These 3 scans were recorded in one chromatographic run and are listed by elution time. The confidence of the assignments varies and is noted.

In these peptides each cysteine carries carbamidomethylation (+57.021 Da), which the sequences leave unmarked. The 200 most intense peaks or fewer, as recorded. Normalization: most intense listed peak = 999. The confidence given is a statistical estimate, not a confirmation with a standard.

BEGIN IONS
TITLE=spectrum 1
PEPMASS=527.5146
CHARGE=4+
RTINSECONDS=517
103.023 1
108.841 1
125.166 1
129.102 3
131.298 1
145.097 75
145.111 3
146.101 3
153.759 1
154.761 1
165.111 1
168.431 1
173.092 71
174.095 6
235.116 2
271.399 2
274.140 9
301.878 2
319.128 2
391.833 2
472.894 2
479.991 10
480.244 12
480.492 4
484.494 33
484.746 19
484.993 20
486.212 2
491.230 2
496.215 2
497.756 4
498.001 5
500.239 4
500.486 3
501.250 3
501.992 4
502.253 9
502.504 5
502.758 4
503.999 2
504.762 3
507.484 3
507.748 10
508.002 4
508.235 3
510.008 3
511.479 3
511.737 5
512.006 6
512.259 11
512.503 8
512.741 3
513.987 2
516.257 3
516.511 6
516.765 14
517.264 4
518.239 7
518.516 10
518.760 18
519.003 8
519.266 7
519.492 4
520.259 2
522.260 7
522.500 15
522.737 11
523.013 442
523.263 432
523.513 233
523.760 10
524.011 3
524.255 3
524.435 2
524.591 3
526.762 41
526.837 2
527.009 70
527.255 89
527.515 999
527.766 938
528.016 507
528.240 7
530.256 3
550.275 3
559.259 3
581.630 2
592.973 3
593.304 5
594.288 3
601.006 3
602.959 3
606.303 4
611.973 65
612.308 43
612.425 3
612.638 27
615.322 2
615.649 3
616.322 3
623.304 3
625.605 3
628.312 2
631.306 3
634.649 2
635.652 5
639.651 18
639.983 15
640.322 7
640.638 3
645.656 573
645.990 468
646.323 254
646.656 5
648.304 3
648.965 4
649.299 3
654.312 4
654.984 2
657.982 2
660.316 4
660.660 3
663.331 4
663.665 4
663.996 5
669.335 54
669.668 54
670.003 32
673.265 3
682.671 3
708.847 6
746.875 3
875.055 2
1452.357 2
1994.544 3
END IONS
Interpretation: TATGQRTCAKPCQKPSTSK
Confidence: low, 60%
Other possibilities: -
Ion assignments:
y1-H2O 129.10
a2 145.10
a2 M+1 146.10
b2 173.09
b2 M+1 174.10
b3 274.14
y17 4+ 484.49
y17 4+ M+1 484.75
y17 4+ M+2 484.99
y5-NH3 502.25
y9 2+ 516.77
y9 2+ M+1 517.26
precursor-H2O 4+ 523.01
precursor-NH3 4+ 523.26
precursor-NH3 4+ M+1 523.51
precursor-NH3 4+ M+2 523.76
precursor-NH3 4+ M+3 524.01
precursor 4+ 527.52
precursor 4+ M+1 527.77
precursor 4+ M+2 528.02
b14 3+ 530.26
y14 3+ 550.28
y15 3+ 592.97
y15 3+ M+1 593.30
y16 3+ 611.97
y16 3+ M+1 612.31
y16 3+ M+2 612.64
b6 615.32
y11 2+ 616.32
y17 3+ 645.66
y17 3+ M+1 645.99
y17 3+ M+2 646.32
y17 3+ M+3 646.66
b18 3+ 654.31
y18 3+ 669.34
y18 3+ M+1 669.67
y18 3+ M+2 670.00

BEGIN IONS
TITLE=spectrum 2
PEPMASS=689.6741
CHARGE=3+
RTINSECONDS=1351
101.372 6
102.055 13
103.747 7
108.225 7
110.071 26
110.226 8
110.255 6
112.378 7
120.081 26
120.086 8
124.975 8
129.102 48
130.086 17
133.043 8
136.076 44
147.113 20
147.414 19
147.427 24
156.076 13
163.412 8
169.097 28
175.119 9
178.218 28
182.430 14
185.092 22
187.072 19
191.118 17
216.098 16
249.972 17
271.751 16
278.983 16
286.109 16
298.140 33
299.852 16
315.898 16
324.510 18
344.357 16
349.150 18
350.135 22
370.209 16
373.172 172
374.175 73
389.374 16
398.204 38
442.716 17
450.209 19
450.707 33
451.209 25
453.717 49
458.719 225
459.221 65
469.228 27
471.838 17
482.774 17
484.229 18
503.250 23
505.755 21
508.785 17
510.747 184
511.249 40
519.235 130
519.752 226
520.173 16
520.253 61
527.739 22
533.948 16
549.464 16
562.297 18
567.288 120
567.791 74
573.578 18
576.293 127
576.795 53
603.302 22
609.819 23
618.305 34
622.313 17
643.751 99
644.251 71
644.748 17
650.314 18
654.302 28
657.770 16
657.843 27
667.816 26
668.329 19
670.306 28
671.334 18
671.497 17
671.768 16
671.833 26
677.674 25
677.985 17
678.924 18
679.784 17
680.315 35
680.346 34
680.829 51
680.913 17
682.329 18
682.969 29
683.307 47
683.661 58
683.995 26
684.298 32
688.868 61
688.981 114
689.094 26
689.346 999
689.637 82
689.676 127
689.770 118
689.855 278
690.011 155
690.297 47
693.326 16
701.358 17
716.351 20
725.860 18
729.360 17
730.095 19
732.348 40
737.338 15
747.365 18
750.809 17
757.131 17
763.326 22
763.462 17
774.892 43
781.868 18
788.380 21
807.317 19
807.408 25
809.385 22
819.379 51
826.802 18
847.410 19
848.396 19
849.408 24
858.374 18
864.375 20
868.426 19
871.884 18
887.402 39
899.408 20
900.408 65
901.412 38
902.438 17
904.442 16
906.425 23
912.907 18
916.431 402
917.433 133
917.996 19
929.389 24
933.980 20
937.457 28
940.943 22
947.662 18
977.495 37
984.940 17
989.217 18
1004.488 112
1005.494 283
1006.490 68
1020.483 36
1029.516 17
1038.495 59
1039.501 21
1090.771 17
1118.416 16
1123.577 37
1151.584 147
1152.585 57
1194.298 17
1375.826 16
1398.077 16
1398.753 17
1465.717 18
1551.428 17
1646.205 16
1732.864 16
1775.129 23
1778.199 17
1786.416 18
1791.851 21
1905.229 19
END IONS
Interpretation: AEHTRSPSATLPSNVPSCR
Confidence: very high, 99%
Other possibilities: -
Order not fixed by the main ion series: A1-S6, P7-A9, P16-S17
Ion assignments:
imm(E) 102.06
imm(H) 110.07
imm(C(cam)) 133.04
y1 175.12
int. SP 185.09
int. PSNV 398.20
y8-NH3 2+ 450.21
y8 2+ 458.72
y8 2+ M+1 459.22
b9 2+ 469.23
b10-H2O 2+ 510.75
b10-H2O 2+ M+1 511.25
y4 519.24
b10 2+ 519.75
b10 2+ M+1 520.25
b11-H2O 2+ 567.29
b11-H2O 2+ M+1 567.79
b11 2+ 576.29
b11 2+ M+1 576.80
y5 618.31
b13 2+ 668.33
b6 682.33
precursor-H2O 3+ 683.66
precursor-H2O 3+ M+1 684.00
precursor 3+ 689.68
precursor 3+ M+1 690.01
b14-H2O 2+ 716.35
y6 732.35
b15 2+ 774.89
y7 819.38
b8-H2O 848.40
y8-NH3 899.41
y8 916.43
y8 M+1 917.43
b9 937.46
b10-H2O 1020.48
y9 1029.52
b10 1038.50
b10 M+1 1039.50
b11 1151.58
b11 M+1 1152.59
b17 1732.86

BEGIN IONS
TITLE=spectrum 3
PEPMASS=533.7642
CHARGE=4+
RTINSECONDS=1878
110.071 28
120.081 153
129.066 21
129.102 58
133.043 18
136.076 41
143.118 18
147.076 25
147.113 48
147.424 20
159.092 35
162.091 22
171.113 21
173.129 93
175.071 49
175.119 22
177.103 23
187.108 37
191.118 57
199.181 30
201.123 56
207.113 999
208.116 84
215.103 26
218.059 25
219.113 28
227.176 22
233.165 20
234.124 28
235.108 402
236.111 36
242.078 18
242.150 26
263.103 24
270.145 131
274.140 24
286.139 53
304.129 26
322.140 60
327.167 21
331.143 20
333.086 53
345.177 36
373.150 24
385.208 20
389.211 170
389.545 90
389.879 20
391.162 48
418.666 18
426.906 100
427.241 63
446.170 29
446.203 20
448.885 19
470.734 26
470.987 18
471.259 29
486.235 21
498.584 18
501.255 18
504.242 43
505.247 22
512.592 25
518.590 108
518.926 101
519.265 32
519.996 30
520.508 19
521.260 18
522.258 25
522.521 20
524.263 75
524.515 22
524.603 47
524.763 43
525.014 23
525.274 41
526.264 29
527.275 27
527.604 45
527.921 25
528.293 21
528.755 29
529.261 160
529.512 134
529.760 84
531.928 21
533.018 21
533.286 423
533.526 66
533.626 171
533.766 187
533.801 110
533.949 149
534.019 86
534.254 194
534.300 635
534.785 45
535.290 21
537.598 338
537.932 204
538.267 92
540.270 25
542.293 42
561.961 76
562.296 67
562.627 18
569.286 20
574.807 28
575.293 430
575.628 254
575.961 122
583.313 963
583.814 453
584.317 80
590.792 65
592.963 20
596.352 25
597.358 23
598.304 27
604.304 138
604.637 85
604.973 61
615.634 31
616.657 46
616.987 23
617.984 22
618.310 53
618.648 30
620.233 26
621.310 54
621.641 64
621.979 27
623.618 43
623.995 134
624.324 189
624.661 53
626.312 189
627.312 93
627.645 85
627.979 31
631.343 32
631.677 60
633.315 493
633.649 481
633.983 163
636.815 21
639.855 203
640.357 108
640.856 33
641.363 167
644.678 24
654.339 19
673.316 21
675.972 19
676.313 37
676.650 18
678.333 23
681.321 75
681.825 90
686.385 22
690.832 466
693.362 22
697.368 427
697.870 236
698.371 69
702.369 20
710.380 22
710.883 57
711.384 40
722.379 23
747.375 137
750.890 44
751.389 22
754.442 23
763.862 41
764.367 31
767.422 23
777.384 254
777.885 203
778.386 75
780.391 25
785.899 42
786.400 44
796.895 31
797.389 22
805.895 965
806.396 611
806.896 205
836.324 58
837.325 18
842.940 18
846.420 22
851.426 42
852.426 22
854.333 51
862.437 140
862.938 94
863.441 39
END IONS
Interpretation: SFSSLGCDLPQTHSLGNRR
Confidence: high, 90%
Other possibilities: -
Order not fixed by the main ion series: S1-F2, P10-R18
Ion assignments:
imm(H) 110.07
imm(F) 120.08
imm(C(cam)) 133.04
int. LG-CO 143.12
int. SS-CO 147.08
int. LG 171.11
int. SL-CO 173.13
int. SS 175.07
y1 175.12
int. SL 201.12
a2 207.11
a2 M+1 208.12
int. GC 218.06
b2 235.11
b2 M+1 236.11
b3-H2O 304.13
b3 322.14
int. PQT 327.17
int. LGC 331.14
int. GCD 333.09
int. SSLG 345.18
y10 3+ 389.21
y10 3+ M+1 389.55
y10 3+ M+2 389.88
b4-H2O 391.16
y11 3+ 426.91
y11 3+ M+1 427.24
int. LGCD 446.17
b5-H2O 504.24
b5-H2O M+1 505.25
y13 3+ 518.59
y13 3+ M+1 518.93
y13 3+ M+2 519.27
b5 522.26
precursor-H2O 4+ 529.26
precursor-NH3 4+ 529.51
precursor-NH3 4+ M+1 529.76
precursor 4+ 533.77
precursor 4+ M+1 534.02
y14 3+ 537.60
y14 3+ M+1 537.93
y14 3+ M+2 538.27
y15 3+ 575.29
y15 3+ M+1 575.63
y15 3+ M+2 575.96
y10 2+ 583.31
y10 2+ M+1 583.81
y10 2+ M+2 584.32
y16 3+ 604.30
y16 3+ M+1 604.64
y16 3+ M+2 604.97
y11-NH3 2+ 631.34
y17 3+ 633.32
y17 3+ M+1 633.65
y17 3+ M+2 633.98
y11 2+ 639.86
y11 2+ M+1 640.36
y11 2+ M+2 640.86
y12 2+ 697.37
y12 2+ M+1 697.87
y12 2+ M+2 698.37
y13 2+ 777.38
y13 2+ M+1 777.89
y13 2+ M+2 778.39
y14-H2O 2+ 796.90
y14 2+ 805.90
y14 2+ M+1 806.40
y14 2+ M+2 806.90
b8-H2O 836.32
b8-H2O M+1 837.33
b8 854.33
y15 2+ 862.44
y15 2+ M+1 862.94
y15 2+ M+2 863.44

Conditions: Recorded for this sample: run type: standard. These are HCD spectra. No biological sample was used; the peptides were synthesised.